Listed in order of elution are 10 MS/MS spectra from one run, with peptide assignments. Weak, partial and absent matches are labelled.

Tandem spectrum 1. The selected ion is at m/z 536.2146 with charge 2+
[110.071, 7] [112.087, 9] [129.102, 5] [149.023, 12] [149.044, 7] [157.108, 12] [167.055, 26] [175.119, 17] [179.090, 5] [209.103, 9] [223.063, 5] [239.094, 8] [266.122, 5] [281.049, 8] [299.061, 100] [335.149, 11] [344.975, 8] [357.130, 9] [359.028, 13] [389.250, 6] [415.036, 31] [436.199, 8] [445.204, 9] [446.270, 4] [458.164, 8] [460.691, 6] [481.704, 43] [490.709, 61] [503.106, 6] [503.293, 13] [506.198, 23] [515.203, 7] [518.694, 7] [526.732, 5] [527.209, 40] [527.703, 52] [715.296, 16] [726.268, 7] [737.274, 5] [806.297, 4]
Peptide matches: no confident match

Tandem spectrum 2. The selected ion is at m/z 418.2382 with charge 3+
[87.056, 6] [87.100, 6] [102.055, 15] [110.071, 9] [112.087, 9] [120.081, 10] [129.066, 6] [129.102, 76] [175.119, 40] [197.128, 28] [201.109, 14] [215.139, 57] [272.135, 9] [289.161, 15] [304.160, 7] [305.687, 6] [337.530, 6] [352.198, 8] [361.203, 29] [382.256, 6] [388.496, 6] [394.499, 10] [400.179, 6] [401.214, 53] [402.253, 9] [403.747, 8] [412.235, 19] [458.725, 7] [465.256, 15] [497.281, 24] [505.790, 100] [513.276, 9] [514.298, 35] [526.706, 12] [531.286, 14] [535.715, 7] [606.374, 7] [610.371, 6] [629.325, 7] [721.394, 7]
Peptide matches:
1. ELPRKN[Deamidated]LPER (0.99)
Modifications: deamidation on N6
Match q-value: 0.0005
Labelled peaks:
[87.056, 6](?) [87.100, 6](?) [102.055, 15](a1) [110.071, 9](?) [112.087, 9](Imm-R-NH3) [120.081, 10](?) [129.066, 6](?) [129.102, 76](?) [175.119, 40](y1) [197.128, 28](?) [201.109, 14](y3++) [215.139, 57](a2) [272.135, 9](?) [289.161, 15](?) [304.160, 7](y2) [305.687, 6](?) [337.530, 6](y8+++) [352.198, 8](?) [361.203, 29](b6-H2O++) [382.256, 6](int PRK) [388.496, 6](?) [394.499, 10](?) [400.179, 6](?) [401.214, 53](y3) [402.253, 9](?) [403.747, 8](?) [412.235, 19](parent-H2O+++) [458.725, 7](?) [465.256, 15](?) [497.281, 24](int PRKN[Deamidated]) [505.790, 100](y8++) [513.276, 9](?) [514.298, 35](y4) [526.706, 12](?) [531.286, 14](b9-NH3++) [535.715, 7](?) [606.374, 7](b5-H2O) [610.371, 6](int PRKN[Deamidated]L) [629.325, 7](y5) [721.394, 7](b6-H2O)

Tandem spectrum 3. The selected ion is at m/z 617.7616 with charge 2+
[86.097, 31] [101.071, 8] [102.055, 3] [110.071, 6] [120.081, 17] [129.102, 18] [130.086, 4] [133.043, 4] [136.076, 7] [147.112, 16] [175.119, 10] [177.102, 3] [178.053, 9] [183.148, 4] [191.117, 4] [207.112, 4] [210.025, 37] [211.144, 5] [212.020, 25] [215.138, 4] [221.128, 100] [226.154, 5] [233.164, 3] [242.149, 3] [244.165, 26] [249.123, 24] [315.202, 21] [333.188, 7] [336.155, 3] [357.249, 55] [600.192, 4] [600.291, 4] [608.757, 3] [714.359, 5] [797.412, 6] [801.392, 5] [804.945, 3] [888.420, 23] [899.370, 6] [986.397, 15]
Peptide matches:
1. TFSSC[Carbamidomethyl]S[Phospho]AVAPK (0.80)
2. TFSS[Phospho]C[Carbamidomethyl]SAVAPK (0.15)
Labelled peaks, taking the likeliest candidate:
[86.097, 31](?) [101.071, 8](?) [102.055, 3](?) [110.071, 6](?) [120.081, 17](Imm-F) [129.102, 18](y1-H2O) [130.086, 4](y1-NH3) [133.043, 4](Imm-C(cam)) [136.076, 7](?) [147.112, 16](y1) [175.119, 10](?) [177.102, 3](?) [178.053, 9](?) [183.148, 4](?) [191.117, 4](?) [207.112, 4](?) [210.025, 37](?) [211.144, 5](?) [212.020, 25](?) [215.138, 4](?) [221.128, 100](a2) [226.154, 5](y2-H2O) [233.164, 3](?) [242.149, 3](int AVA) [244.165, 26](y2) [249.123, 24](b2) [315.202, 21](y3) [333.188, 7](?) [336.155, 3](b3) [357.249, 55](?) [600.192, 4](?) [600.291, 4](?) [608.757, 3](parent-H2O++) [714.359, 5](y7-H3PO4) [797.412, 6](?) [801.392, 5](y8-H3PO4) [804.945, 3](?) [888.420, 23](y9-H3PO4) [899.370, 6](y8) [986.397, 15](y9)

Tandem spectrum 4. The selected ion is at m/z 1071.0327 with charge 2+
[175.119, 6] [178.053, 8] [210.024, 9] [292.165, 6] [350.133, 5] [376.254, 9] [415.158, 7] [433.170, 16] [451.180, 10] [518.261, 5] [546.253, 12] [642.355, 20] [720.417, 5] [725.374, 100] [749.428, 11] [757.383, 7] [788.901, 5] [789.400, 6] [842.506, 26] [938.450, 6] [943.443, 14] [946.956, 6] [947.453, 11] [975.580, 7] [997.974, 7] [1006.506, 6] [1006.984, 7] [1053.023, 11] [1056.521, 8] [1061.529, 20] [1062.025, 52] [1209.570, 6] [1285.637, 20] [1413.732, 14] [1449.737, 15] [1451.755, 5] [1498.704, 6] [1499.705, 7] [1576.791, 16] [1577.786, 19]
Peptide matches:
1. EGYTIYKTQLGEDHEKTK via the M+1 peak (0.99)
Modifications: none
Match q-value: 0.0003
Labelled peaks:
[175.119, 6](?) [178.053, 8](?) [210.024, 9](?) [292.165, 6](int YK) [350.133, 5](b3) [376.254, 9](y3) [415.158, 7](?) [433.170, 16](b4-H2O) [451.180, 10](b4) [518.261, 5](?) [546.253, 12](b5-H2O) [642.355, 20](y5) [720.417, 5](?) [725.374, 100](?) [749.428, 11](?) [757.383, 7](y6) [788.901, 5](y13++) [789.400, 6](y13++ M+1) [842.506, 26](?) [938.450, 6](b8-H2O) [943.443, 14](y8) [946.956, 6](b16++) [947.453, 11](b16++ M+1) [975.580, 7](?) [997.974, 7](?) [1006.506, 6](?) [1006.984, 7](?) [1053.023, 11](?) [1056.521, 8](y9) [1061.529, 20](parent-H2O++) [1062.025, 52](parent-NH3++) [1209.570, 6](?) [1285.637, 20](y11) [1413.732, 14](y12) [1449.737, 15](?) [1451.755, 5](?) [1498.704, 6](b13) [1499.705, 7](b13 M+1) [1576.791, 16](y13) [1577.786, 19](y13 M+1)

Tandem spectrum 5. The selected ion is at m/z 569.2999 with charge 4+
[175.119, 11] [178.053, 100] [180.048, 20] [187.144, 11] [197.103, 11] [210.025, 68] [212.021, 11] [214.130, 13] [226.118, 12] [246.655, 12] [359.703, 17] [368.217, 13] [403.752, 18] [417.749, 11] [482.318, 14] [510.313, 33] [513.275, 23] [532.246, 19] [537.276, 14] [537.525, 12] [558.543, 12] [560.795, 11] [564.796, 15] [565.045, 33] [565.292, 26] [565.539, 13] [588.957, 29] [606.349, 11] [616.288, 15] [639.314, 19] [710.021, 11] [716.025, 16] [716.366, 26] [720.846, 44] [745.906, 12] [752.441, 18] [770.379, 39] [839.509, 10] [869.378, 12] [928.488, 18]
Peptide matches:
1. GRPKAPQVYTIPPPKEQMAK with a calcium ion in place of two protons (+37.947 Da); the site is not settled (0.40)
Labelled peaks:
[175.119, 11](?) [178.053, 100](?) [180.048, 20](?) [187.144, 11](?) [197.103, 11](b2-NH3) [210.025, 68](?) [212.021, 11](?) [214.130, 13](b2) [226.118, 12](int PQ) [246.655, 12](b5-H2O++) [359.703, 17](b7-NH3++) [368.217, 13](b7++) [403.752, 18](?) [417.749, 11](b8++) [482.318, 14](a5) [510.313, 33](b5) [513.275, 23](?) [532.246, 19](y9++) [537.276, 14](?) [537.525, 12](?) [558.543, 12](?) [560.795, 11](?) [564.796, 15](parent-H2O++++) [565.045, 33](parent-NH3++++) [565.292, 26](parent-NH3++++ M+1) [565.539, 13](parent-NH3++++ M+2) [588.957, 29](y15+++) [606.349, 11](b11++) [616.288, 15](?) [639.314, 19](y11++) [710.021, 11](b19+++) [716.025, 16](?) [716.366, 26](?) [720.846, 44](y12++) [745.906, 12](?) [752.441, 18](?) [770.379, 39](y13++) [839.509, 10](?) [869.378, 12](y7) [928.488, 18](?)

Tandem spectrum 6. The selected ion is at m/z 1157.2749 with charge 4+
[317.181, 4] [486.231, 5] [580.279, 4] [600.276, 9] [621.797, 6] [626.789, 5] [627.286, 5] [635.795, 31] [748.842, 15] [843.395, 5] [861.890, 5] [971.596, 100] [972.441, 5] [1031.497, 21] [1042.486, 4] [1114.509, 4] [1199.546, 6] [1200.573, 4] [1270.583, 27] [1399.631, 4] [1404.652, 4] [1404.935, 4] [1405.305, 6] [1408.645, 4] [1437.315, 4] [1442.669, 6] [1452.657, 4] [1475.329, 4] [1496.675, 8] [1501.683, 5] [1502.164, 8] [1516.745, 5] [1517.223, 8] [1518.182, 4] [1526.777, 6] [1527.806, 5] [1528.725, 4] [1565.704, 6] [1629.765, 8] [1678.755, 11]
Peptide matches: unassigned

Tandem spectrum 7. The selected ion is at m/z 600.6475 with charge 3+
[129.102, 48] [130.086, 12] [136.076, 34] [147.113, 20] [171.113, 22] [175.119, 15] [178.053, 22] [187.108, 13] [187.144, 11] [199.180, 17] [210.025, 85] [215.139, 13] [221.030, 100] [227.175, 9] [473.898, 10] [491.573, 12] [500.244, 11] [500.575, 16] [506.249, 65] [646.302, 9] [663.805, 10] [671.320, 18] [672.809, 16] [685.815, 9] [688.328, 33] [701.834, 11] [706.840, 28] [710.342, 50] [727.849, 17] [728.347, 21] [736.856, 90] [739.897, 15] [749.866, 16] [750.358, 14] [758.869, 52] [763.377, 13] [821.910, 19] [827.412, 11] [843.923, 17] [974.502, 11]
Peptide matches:
1. LGLPPLTPEQQEALQK with a potassium ion in place of a proton (+37.956 Da); the site is not settled (0.40)
Labelled peaks:
[129.102, 48](y1-H2O) [130.086, 12](y1-NH3) [136.076, 34](?) [147.113, 20](y1) [171.113, 22](b2) [175.119, 15](?) [178.053, 22](?) [187.108, 13](?) [187.144, 11](?) [199.180, 17](?) [210.025, 85](?) [215.139, 13](?) [221.030, 100](?) [227.175, 9](?) [473.898, 10](?) [491.573, 12](?) [500.244, 11](?) [500.575, 16](?) [506.249, 65](y13+++) [646.302, 9](?) [663.805, 10](?) [671.320, 18](?) [672.809, 16](?) [685.815, 9](?) [688.328, 33](?) [701.834, 11](y12-NH3++) [706.840, 28](?) [710.342, 50](y12++) [727.849, 17](?) [728.347, 21](?) [736.856, 90](?) [739.897, 15](?) [749.866, 16](y13-H2O++) [750.358, 14](y13-NH3++) [758.869, 52](y13++) [763.377, 13](?) [821.910, 19](?) [827.412, 11](y7-NH3) [843.923, 17](y15++) [974.502, 11](?)

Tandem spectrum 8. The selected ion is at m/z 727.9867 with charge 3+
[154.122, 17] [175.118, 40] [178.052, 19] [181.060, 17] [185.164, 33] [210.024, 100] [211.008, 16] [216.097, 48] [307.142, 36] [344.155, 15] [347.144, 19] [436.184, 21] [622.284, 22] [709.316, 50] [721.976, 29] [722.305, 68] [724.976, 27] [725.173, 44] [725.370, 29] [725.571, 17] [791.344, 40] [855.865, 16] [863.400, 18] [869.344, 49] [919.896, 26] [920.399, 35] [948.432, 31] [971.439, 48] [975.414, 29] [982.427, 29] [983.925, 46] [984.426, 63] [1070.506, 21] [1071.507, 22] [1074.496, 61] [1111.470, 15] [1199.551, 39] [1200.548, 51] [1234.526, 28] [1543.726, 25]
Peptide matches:
1. SQQQEPLVC[Carbamidomethyl]PNYQSYFR with a potassium ion in place of a proton (+37.956 Da) (unlocalised) (0.90)
Labelled peaks:
[154.122, 17](?) [175.118, 40](y1) [178.052, 19](?) [181.060, 17](?) [185.164, 33](?) [210.024, 100](?) [211.008, 16](?) [216.097, 48](b2) [307.142, 36](?) [344.155, 15](b3) [347.144, 19](?) [436.184, 21](?) [622.284, 22](?) [709.316, 50](?) [721.976, 29](parent-H2O+++) [722.305, 68](parent-NH3+++) [724.976, 27](?) [725.173, 44](?) [725.370, 29](?) [725.571, 17](?) [791.344, 40](?) [855.865, 16](y13++) [863.400, 18](y6) [869.344, 49](?) [919.896, 26](y14++) [920.399, 35](y14++ M+1) [948.432, 31](?) [971.439, 48](?) [975.414, 29](y15-NH3++) [982.427, 29](?) [983.925, 46](y15++) [984.426, 63](y15++ M+1) [1070.506, 21](?) [1071.507, 22](?) [1074.496, 61](y8) [1111.470, 15](?) [1199.551, 39](?) [1200.548, 51](?) [1234.526, 28](y9) [1543.726, 25](y12)

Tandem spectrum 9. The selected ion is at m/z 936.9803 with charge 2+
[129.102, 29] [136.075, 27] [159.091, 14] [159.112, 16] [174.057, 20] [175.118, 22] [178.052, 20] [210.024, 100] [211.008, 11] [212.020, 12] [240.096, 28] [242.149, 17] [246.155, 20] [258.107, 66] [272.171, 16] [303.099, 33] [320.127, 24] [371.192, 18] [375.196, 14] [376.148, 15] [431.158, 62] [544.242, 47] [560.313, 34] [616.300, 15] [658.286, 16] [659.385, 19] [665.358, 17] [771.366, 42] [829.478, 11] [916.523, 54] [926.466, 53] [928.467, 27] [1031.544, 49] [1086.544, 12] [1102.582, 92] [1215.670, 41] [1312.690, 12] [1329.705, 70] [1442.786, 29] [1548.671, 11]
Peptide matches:
1. M[Oxidation]VIKTDELPAAAPADSAR via the M+1 peak (0.40)
Labelled peaks:
[129.102, 29](?) [136.075, 27](?) [159.091, 14](?) [159.112, 16](?) [174.057, 20](?) [175.118, 22](y1) [178.052, 20](?) [210.024, 100](?) [211.008, 11](?) [212.020, 12](?) [240.096, 28](?) [242.149, 17](?) [246.155, 20](y2) [258.107, 66](?) [272.171, 16](?) [303.099, 33](?) [320.127, 24](?) [371.192, 18](?) [375.196, 14](?) [376.148, 15](?) [431.158, 62](?) [544.242, 47](?) [560.313, 34](?) [616.300, 15](y6) [658.286, 16](?) [659.385, 19](?) [665.358, 17](?) [771.366, 42](?) [829.478, 11](?) [916.523, 54](?) [926.466, 53](y10) [928.467, 27](b8-H2O) [1031.544, 49](?) [1086.544, 12](?) [1102.582, 92](?) [1215.670, 41](?) [1312.690, 12](?) [1329.705, 70](?) [1442.786, 29](?) [1548.671, 11](?)

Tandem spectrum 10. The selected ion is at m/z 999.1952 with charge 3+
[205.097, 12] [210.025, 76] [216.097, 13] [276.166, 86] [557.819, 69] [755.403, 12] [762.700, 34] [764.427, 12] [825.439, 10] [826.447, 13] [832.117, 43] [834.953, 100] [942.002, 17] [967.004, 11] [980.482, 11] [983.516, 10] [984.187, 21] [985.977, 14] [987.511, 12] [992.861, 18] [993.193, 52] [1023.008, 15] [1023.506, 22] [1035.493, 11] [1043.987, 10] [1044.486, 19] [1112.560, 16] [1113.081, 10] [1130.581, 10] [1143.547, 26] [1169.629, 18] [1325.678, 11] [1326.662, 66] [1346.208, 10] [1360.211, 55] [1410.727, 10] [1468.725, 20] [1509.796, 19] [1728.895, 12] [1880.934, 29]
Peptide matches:
1. SQLGDRLNVEVDAAPTVDLNRVLNETR via the M+1 peak (0.90)
Modifications: none
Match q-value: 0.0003
Labelled peaks:
[205.097, 12](?) [210.025, 76](?) [216.097, 13](b2) [276.166, 86](y2) [557.819, 69](y9++) [755.403, 12](y13-NH3++) [762.700, 34](?) [764.427, 12](?) [825.439, 10](?) [826.447, 13](y15-NH3++) [832.117, 43](?) [834.953, 100](y15++) [942.002, 17](y17++) [967.004, 11](?) [980.482, 11](?) [983.516, 10](b9) [984.187, 21](?) [985.977, 14](?) [987.511, 12](?) [992.861, 18](parent-H2O+++) [993.193, 52](parent-H2O+++ M+1) [1023.008, 15](?) [1023.506, 22](?) [1035.493, 11](?) [1043.987, 10](?) [1044.486, 19](?) [1112.560, 16](b10) [1113.081, 10](y20++) [1130.581, 10](?) [1143.547, 26](?) [1169.629, 18](y21++) [1325.678, 11](?) [1326.662, 66](b12) [1346.208, 10](?) [1360.211, 55](b25++) [1410.727, 10](b26++) [1468.725, 20](b14) [1509.796, 19](y13-NH3) [1728.895, 12](?) [1880.934, 29](b18)

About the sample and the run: Species in the dataset: Homo sapiens and Mus musculus. The peptides result from digestion with trypsin. Instrument: Q Exactive.